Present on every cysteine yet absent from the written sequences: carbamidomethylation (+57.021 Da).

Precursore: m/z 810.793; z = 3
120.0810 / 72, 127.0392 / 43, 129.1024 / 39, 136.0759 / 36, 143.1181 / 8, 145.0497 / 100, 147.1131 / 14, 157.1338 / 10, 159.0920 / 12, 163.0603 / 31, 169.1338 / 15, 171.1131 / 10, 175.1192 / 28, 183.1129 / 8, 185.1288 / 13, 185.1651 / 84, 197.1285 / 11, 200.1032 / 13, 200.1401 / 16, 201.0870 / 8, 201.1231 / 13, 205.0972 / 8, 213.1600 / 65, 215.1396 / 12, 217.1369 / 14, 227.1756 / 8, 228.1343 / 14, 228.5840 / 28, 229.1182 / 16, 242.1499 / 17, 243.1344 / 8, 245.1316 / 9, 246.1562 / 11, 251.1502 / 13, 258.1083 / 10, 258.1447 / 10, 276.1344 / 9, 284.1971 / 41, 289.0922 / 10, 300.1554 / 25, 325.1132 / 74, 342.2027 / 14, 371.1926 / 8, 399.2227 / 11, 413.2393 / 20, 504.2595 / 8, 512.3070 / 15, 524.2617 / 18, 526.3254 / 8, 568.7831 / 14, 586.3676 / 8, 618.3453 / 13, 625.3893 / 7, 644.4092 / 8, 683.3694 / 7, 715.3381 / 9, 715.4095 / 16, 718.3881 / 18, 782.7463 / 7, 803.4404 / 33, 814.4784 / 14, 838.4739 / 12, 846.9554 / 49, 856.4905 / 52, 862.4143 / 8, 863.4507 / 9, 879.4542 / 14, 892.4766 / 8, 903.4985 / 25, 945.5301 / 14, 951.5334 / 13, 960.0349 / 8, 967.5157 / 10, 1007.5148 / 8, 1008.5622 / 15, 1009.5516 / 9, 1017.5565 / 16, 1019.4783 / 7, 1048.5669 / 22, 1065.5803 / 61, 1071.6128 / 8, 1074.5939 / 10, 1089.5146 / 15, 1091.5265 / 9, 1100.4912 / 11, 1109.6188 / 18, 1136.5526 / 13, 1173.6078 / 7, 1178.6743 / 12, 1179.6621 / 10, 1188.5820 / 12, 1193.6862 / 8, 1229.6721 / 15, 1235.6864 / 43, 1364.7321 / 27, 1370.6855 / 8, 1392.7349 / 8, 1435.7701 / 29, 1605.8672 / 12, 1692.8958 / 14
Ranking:
1) IVALDLLSGLAEGLGGHVEQLVAR: confident, 99%
PTMs: none; Calculated mass: 2429.3642 Da; Intensity explained: 45%; Taxon: Homo sapiens; Observed mass: 2429.357 Da; Order not shown by the fragments: I1-V2, G9-L10, Q20-V22
Explained peaks: y1 175.12 | a2 185.17 | b2 213.16 | internal GLG 228.13 | internal GLA 242.15 | y2 246.16 | internal AEG 258.11 | internal LSG 258.14 | b3 284.20 | internal ALD 300.16 | internal LDL 342.20 | internal EQL 371.19 | internal VALD 399.22 | internal ALDL 413.24 | b5 512.31 | y5 586.37 | y12²⁺ 618.35 | b6 625.39 | y6 715.41 | y14²⁺ 718.39 | y16²⁺ 803.44 | y7 814.48 | y17²⁺ 846.96 | y18²⁺ 903.50 | y8 951.53 | y19²⁺ 960.03 | y9 1008.56 | y20²⁺ 1017.56 | y10-NH3 1048.57 | y10 1065.58 | y22²⁺ 1109.62 | y11 1178.67 | y12 1235.69 | y13 1364.73 | y14 1435.77 | y16 1605.87 | y17 1692.90

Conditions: This sample is of Homo sapiens origin. The study characterises the protein content of stress granules in a neural human cell model carrying wild-type FUS or the ALS-linked FUS P525L mutant. Stress granules induced by arsenite were immunoprecipitated through GFP-tagged G3BP1, with beads-only controls, in triplicate. Conditions of this sample: material: stress granule immunoprecipitate; genotype: FUS P525L; treatment: anti-GFP pull-down (GFP-G3BP1); stress: sodium arsenite 0.5 mM. Protease: trypsin. Peptides were fragmented with HCD and the spectra were recorded on Orbitrap Exploris 480.